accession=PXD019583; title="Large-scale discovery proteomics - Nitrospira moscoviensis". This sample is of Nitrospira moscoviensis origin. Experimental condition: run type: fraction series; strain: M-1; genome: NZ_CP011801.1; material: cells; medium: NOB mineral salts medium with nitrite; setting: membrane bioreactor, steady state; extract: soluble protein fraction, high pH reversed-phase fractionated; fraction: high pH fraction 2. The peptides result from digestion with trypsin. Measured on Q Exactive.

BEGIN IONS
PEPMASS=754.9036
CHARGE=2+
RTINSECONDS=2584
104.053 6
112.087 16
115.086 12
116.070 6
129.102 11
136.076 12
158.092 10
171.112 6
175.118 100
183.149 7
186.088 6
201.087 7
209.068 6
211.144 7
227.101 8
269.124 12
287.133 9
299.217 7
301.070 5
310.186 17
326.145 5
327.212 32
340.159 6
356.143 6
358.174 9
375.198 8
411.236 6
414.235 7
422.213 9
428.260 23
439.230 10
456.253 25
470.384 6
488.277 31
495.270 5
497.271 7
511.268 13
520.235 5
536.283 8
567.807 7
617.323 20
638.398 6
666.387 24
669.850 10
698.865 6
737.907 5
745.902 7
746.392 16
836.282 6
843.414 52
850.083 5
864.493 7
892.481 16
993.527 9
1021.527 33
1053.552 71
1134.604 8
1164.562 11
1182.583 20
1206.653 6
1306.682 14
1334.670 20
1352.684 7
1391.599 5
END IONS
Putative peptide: LGREPLPEEIAER
Estimated probability: 99%
Close rivals: none in contention
Monoisotopic mass: 1507.7995 Da
Explained intensity: 79%
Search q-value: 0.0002
Source protein: RNA polymerase sigma factor SigA (rpoD, A0A0K2G9K6)
Observed mass: 1507.793 Da
Residues the ladder does not order: L1-G2, P5-L6, P7-E8, A11-E12
Fragment ions: 112.087 (imm(R-NH3)), 158.092 (y1-NH3), 171.112 (b2), 175.118 (y1), 183.149 (int(PL-CO)), 201.087 (int(AE)), 211.144 (int(PL)), 227.101 (int(EP)), 287.133 (y2-NH3), 299.217 (a3), 310.186 (b3-NH3), 327.212 (b3), 356.143 (int(PEE)), 358.174 (y3-NH3), 375.198 (y3), 422.213 (y7^2+), 428.260 (a4), 439.230 (b4-NH3), 456.253 (b4), 488.277 (y4), 511.268 (b9^2+), 536.283 (b5-NH3), 567.807 (b10^2+), 617.323 (y5), 638.398 (a6), 666.387 (b6), 669.850 (y11^2+), 745.902 (precursor-H2O^2+), 746.392 (precursor-NH3^2+), 843.414 (y7), 864.493 (a8), 892.481 (b8), 993.527 (a9), 1021.527 (b9), 1053.552 (y9), 1134.604 (b10), 1182.583 (y10), 1334.670 (b12)